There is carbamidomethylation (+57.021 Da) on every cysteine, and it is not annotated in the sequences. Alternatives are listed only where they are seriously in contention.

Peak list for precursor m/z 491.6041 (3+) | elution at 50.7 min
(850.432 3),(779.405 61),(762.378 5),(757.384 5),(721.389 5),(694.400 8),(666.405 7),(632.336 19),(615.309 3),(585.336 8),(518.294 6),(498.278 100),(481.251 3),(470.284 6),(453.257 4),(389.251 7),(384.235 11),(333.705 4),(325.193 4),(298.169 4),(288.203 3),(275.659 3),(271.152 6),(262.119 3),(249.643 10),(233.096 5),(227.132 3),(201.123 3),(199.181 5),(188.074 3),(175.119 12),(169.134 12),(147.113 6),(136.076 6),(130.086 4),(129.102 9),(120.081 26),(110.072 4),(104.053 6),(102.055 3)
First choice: RNLNPVFNETLR
P(correct): 99%
Modified residues: none | Theoretical neutral mass: 1471.7896 Da | Error: +0.6 ppm | Explained intensity: 75% | Protein: Synaptotagmin-like protein 1 (SYTL1, Q8IYJ3) | Location: 324-335 | Species: Homo sapiens | Order not shown by the fragments: R1-N2
Labelled peaks:
(850.432 3) none,(779.405 61) y6+,(762.378 5) y6-NH3+,(757.384 5) none,(721.389 5) none,(694.400 8) b6+,(666.405 7) a6+,(632.336 19) y5+,(615.309 3) y5-NH3+,(585.336 8) none,(518.294 6) y4+,(498.278 100) b4+,(481.251 3) b4-NH3+,(470.284 6) a4+,(453.257 4) none,(389.251 7) y3+,(384.235 11) b3+,(333.705 4) none,(325.193 4) none,(298.169 4) b5++,(288.203 3) y2+,(275.659 3) none,(271.152 6) b2+,(262.119 3) internal FN,(249.643 10) b4++,(233.096 5) none,(227.132 3) none,(201.123 3) none,(199.181 5) none,(188.074 3) none,(175.119 12) y1+,(169.134 12) none,(147.113 6) none,(136.076 6) none,(130.086 4) none,(129.102 9) none,(120.081 26) immonium F,(110.072 4) none,(104.053 6) none,(102.055 3) immonium E

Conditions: Source organism: Homo sapiens. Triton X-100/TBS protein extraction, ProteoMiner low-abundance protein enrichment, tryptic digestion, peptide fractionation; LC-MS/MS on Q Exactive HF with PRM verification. Sample details: material: bladder tissue; method: LC-MS/MS, Q Exactive HF. Enzyme used for proteolysis: trypsin. Method used for fragmentation: HCD.